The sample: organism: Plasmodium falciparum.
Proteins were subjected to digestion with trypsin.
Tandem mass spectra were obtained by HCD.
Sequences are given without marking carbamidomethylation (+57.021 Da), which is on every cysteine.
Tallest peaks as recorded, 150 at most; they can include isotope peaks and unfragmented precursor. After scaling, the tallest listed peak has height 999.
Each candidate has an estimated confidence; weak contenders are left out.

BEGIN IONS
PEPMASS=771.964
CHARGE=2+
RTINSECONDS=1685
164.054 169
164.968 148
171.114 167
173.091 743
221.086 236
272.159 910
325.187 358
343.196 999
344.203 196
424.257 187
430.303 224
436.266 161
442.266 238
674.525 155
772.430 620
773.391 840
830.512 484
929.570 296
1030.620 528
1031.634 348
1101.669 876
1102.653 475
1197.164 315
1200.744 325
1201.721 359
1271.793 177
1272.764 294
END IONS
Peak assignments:
y4+: 430.303
y8+: 830.512
y9+: 929.570
y10+: 1030.620
y11+: 1101.669
y12+: 1200.744
y13+: 1271.793
b2+: 173.091
b3+: 272.159
b4+: 343.196
b5+: 442.266
b4-H2O+: 325.187
b5-H2O+: 424.257
internal AV: 171.114
b4+ isotope: 344.203
Top candidate: TAVAVATVTNGKGLIK
Chance of being right: 99%
Molecular formula: C68H123N19O21; Bonds covered: 8 of 15